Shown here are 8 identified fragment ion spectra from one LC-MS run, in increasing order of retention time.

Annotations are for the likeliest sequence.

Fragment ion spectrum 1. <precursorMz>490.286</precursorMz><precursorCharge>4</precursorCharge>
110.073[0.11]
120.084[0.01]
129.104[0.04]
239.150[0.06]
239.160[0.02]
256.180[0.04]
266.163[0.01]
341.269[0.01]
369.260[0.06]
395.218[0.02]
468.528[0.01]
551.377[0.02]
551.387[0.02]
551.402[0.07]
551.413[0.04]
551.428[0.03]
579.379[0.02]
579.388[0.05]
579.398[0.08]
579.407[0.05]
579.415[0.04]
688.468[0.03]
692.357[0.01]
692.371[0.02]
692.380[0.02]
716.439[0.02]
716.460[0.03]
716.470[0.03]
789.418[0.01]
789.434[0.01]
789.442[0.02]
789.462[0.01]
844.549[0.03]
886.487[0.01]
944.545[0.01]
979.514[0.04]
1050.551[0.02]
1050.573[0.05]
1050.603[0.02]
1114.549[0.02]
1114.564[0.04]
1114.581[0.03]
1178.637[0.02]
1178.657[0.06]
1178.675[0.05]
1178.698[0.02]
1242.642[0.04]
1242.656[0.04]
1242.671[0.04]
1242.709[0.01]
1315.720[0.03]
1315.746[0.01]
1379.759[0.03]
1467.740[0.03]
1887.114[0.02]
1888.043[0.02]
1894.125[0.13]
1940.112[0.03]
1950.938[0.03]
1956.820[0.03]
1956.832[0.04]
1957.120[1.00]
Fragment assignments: y9 (1114.564), y10 (1242.656), b2 (256.180), b3 (369.260), b5 (579.398), b6 (716.460), b7 (844.549), y9-CH4SO (1050.573), y10-CH4SO (1178.657), y11-CH4SO (1315.720), b2-NH3 (239.150), b12-NH3++ (716.439), a3 (341.269), a5 (551.402), H immonium (110.073)
ID: VRIPLHKFTSIRRTM[+15.9949]S [90%]
Elemental formula: C86H148N28O22S
Species: Homo sapiens
Measured neutral mass: 1957.115 Da

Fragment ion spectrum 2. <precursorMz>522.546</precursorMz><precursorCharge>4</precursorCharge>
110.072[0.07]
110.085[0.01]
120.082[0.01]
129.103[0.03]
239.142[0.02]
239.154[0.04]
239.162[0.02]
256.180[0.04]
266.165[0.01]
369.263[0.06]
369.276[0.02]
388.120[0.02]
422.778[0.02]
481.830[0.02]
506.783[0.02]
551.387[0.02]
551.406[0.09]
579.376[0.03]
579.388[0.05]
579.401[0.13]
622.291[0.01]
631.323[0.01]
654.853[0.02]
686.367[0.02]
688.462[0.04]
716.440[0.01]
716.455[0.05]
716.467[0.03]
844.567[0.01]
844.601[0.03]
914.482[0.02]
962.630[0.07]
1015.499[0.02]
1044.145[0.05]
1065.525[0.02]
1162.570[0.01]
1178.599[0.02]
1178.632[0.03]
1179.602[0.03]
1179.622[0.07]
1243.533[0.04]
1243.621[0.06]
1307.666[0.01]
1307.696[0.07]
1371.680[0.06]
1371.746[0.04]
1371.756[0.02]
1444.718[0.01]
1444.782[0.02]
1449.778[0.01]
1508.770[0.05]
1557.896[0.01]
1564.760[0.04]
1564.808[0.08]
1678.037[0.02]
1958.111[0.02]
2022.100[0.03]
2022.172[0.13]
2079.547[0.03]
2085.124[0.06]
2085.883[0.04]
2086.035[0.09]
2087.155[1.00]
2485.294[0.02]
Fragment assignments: y10 (1243.621), y11 (1371.680), y11++ (686.367), y12 (1508.770), b2 (256.180), b3 (369.263), b5 (579.401), b6 (716.455), b7 (844.567), b7++ (422.778), y10-CH4SO (1179.622), y12-CH4SO (1444.782), b2-NH3 (239.154), b12-NH3++ (716.440), a5 (551.406), a6 (688.462), precursor (2087.155), H immonium (110.072), F immonium (120.082)
ID: VRIPLHKFTSIRRTM[+15.9949]SE [90%]
Elemental formula: C91H155N29O25S
Species: Homo sapiens
Measured neutral mass: 2086.155 Da

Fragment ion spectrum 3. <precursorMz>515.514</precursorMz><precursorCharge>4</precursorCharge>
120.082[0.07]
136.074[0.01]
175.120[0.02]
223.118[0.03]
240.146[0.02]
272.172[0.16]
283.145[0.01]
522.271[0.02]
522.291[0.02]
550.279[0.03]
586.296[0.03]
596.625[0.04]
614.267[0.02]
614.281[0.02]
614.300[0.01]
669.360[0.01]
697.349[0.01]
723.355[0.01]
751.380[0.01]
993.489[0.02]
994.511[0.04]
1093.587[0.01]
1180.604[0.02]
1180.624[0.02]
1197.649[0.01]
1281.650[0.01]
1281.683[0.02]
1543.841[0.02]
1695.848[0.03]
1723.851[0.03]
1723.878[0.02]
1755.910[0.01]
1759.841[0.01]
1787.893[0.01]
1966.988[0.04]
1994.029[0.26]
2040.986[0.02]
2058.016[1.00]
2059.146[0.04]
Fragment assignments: y1 (175.120), y2 (272.172), y11 (1197.649), y15 (1755.910), b4 (614.281), b12++ (723.355), b15 (1787.893), b15+++ (596.625), y7-NH3 (751.380), y9-NH3 (994.511), y10-NH3 (1093.587), y11-NH3 (1180.624), y12-NH3 (1281.650), b2-CH4SO (240.146), b4-CH4SO (550.279), b5-CH4SO (697.349), b15-CH4SO (1723.878), F immonium (120.082), Y immonium (136.074)
ID: M[+15.9949]RYFFTSVSRPGRGEPR [90%]
Elemental formula: C90H139N29O25S
Species: Homo sapiens
Measured neutral mass: 2058.027 Da

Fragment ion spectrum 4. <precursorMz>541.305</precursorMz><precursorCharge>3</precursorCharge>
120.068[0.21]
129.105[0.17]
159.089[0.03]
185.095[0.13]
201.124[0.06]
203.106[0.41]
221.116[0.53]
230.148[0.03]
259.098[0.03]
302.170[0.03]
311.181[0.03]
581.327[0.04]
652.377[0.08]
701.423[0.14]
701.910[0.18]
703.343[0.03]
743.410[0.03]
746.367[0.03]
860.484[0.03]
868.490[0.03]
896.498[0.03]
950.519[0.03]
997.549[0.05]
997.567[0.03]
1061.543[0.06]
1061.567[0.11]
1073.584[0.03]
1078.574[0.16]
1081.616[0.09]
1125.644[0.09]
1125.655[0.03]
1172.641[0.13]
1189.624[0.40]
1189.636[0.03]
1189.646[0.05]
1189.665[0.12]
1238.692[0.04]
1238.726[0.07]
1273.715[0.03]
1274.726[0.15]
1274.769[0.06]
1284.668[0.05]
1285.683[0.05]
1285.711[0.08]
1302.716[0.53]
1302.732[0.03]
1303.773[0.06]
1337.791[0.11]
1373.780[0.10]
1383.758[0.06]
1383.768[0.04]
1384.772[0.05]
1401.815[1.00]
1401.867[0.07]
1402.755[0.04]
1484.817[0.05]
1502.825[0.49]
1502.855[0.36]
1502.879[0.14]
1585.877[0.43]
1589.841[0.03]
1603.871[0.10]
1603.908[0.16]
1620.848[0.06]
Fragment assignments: y2 (221.116), b2 (230.148), b9 (1061.567), b10 (1189.636), b11 (1302.716), b12 (1401.815), b13 (1502.825), y2-H2O (203.106), y3-H2O (302.170), y11-H2O (1273.715), b11-CH4SO (1238.726), b11-NH3 (1285.683), b12-CH4SO (1337.791), b12-H2O (1383.768), b12-NH3 (1384.772), b13-H2O (1484.817), b13-NH3++ (743.410), a11 (1274.726), a12 (1373.780), internal VT (201.124)
ID: KTTIRLM[+15.9949]NSQLVTT [90%]
Elemental formula: C68H124N20O23S
Species: Homo sapiens
Measured neutral mass: 1620.893 Da

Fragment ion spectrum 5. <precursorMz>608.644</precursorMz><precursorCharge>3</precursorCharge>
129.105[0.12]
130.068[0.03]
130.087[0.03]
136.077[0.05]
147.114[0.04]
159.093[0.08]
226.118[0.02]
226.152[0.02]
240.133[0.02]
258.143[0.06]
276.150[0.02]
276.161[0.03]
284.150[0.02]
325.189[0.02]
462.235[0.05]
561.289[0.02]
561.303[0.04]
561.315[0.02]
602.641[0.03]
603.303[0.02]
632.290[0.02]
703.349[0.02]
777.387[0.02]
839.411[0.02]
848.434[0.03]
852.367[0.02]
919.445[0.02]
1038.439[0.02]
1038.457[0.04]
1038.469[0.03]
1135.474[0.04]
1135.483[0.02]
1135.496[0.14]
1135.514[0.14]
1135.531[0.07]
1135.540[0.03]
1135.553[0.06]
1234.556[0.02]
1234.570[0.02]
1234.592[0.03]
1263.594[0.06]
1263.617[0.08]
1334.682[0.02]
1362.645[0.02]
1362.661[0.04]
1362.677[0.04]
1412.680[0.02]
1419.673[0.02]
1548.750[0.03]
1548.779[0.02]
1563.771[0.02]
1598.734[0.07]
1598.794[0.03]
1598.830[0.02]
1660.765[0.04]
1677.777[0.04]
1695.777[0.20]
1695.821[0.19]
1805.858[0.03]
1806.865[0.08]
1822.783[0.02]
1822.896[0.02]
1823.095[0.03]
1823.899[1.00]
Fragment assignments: y1 (147.114), y2 (276.150), y3 (462.235), y4 (561.303), y6 (777.387), y12 (1412.680), y13 (1598.734), y14 (1695.821), b2 (226.152), b11 (1263.617), b12 (1362.677), b13 (1548.750), b14 (1677.777), b14++ (839.411), y1-NH3 (130.087), y2-H2O (258.143), y2-NH3++ (130.068), b14-NH3 (1660.765), a12 (1334.682), precursor-H2O+++ (602.641), precursor (1823.899), Y immonium (136.077), W immonium (159.093)
ID: KPWGRTASYTDVWEK [99%]
Elemental formula: C84H122N22O24
Species: Homo sapiens
Measured neutral mass: 1822.910 Da

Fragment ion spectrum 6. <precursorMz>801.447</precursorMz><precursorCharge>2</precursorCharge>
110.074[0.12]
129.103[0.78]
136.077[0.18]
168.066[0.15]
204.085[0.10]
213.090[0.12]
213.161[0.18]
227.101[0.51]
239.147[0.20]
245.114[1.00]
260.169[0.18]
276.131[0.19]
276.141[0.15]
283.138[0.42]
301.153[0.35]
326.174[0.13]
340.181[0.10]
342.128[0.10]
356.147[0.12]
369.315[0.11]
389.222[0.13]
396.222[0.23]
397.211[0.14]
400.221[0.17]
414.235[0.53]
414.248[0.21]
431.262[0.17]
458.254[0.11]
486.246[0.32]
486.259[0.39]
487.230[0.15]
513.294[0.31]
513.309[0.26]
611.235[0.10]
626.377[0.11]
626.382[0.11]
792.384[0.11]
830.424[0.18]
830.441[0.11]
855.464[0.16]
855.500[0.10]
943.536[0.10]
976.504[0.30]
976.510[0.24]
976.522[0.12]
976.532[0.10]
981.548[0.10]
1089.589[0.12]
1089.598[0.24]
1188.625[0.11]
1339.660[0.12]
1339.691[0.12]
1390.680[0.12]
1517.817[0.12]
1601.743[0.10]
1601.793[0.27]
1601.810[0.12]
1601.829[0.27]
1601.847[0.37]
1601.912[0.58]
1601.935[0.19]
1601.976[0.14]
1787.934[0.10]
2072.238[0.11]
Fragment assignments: y4 (486.259), y8 (976.510), y9 (1089.598), b3 (301.153), b4 (414.235), b5 (513.309), b6 (626.382), b3-H2O (283.138), b4-H2O (396.222), b4-NH3 (397.211), internal IFQ (389.222)
ID: DGKIVIFQSKPEIQ [90%]
Elemental formula: C73H120N18O22
Species: Homo sapiens
Measured neutral mass: 1600.879 Da

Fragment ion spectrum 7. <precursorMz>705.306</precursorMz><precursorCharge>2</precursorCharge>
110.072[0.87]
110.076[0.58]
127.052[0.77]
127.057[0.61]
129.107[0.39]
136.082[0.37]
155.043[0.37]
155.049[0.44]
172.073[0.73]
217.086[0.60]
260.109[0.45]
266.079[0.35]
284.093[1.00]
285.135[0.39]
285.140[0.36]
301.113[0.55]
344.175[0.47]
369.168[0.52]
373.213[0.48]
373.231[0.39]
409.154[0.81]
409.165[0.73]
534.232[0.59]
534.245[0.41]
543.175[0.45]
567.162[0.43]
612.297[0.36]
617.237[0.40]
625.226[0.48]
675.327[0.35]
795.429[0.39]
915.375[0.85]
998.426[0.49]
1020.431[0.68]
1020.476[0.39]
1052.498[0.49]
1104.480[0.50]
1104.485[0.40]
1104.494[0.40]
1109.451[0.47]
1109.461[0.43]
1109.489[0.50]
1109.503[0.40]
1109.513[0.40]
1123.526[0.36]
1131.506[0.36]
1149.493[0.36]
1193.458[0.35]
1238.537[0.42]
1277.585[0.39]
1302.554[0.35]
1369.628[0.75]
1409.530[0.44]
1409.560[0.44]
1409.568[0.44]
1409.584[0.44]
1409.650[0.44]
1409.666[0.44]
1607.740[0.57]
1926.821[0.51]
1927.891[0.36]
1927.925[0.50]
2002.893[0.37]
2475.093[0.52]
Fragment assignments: y10 (1109.489), y11 (1238.537), b2 (172.073), b3 (301.113), b10 (1104.480), b2-NH3 (155.043), b3-NH3 (284.093), b12-H2O (1302.554), H immonium (110.072)
ID: GNEGGYFHIETDA [90%]
Elemental formula: C61H84N16O23
Species: Homo sapiens
Measured neutral mass: 1408.597 Da

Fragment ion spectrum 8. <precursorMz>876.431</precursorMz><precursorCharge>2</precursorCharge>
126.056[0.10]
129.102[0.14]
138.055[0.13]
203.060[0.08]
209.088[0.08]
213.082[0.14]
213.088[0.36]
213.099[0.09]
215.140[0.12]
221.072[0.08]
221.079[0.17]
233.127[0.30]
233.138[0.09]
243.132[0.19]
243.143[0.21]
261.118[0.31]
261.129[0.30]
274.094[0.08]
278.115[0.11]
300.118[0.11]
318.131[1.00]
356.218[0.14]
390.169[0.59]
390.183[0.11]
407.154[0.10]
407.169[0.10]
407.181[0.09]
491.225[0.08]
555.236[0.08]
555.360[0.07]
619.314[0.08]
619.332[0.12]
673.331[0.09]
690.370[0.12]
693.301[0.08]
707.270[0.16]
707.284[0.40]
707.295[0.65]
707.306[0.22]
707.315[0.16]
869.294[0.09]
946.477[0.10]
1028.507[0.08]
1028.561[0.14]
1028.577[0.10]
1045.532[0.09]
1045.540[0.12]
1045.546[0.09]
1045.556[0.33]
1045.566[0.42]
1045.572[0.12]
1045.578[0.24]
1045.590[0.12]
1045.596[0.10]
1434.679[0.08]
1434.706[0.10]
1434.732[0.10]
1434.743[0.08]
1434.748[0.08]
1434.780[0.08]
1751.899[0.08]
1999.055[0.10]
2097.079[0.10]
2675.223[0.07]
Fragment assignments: y2 (221.079), y3 (318.131), y6 (707.284), b2 (243.132), b3 (356.218), b5 (555.360), b9 (1045.566), b12 (1434.732), y3-H2O (300.118), b9-NH3 (1028.561), a2 (215.140), internal PYE (390.169), internal NYNV (491.225)
ID: IEIAKNYNVPYEPDS [90%]
Elemental formula: C79H118N18O27
Species: Homo sapiens
Measured neutral mass: 1750.847 Da

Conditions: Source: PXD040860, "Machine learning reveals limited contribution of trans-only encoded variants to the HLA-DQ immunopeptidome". The sample under study is from Homo sapiens. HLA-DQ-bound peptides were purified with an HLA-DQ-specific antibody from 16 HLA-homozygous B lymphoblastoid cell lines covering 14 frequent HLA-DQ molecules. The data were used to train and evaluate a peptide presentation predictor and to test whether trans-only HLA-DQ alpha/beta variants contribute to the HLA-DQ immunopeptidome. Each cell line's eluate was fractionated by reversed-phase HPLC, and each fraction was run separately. Recorded for this sample: run type: fraction series; strain: IHW09084; material: HLA-homozygous B lymphoblastoid cells; medium: RPMI with 15% fetal bovine serum and sodium pyruvate; extract: HLA-DQ-bound peptides (SPVL3 antibody affinity eluate); fraction: RP-HPLC fraction 20. Note that the peptides were measured with no protease digestion. Instrument for these spectra: TripleTOF 5600.